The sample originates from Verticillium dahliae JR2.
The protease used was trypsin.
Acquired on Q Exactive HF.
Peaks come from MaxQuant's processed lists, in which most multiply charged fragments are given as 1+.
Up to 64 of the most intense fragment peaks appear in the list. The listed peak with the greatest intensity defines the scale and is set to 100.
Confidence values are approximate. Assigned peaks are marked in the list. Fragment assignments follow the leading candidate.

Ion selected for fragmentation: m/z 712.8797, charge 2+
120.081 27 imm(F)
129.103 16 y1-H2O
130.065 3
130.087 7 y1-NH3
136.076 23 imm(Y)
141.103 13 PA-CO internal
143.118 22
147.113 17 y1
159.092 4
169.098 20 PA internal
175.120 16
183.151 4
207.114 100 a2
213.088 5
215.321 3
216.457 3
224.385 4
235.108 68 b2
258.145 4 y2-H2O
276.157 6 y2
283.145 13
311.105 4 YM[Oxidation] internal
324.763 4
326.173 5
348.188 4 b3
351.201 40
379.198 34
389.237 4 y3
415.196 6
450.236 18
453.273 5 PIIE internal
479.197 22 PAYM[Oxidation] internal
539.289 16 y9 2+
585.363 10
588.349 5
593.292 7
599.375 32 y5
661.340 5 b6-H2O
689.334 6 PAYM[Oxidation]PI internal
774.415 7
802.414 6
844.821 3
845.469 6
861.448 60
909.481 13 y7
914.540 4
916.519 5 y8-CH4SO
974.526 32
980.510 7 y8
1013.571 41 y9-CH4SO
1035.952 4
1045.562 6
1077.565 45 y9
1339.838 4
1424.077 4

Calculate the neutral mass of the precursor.
It comes to 1423.745 Da, via (m/z − 1.00728) × 2.

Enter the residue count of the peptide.
Residue count: 12.

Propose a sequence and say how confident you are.
1) SFLPAYM[Oxidation]PIIEK: 99%

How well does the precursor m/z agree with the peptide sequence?
That is an error of +1.9 ppm, since the calculated m/z is 712.8783.

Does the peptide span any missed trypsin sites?
Missed cleavages: none.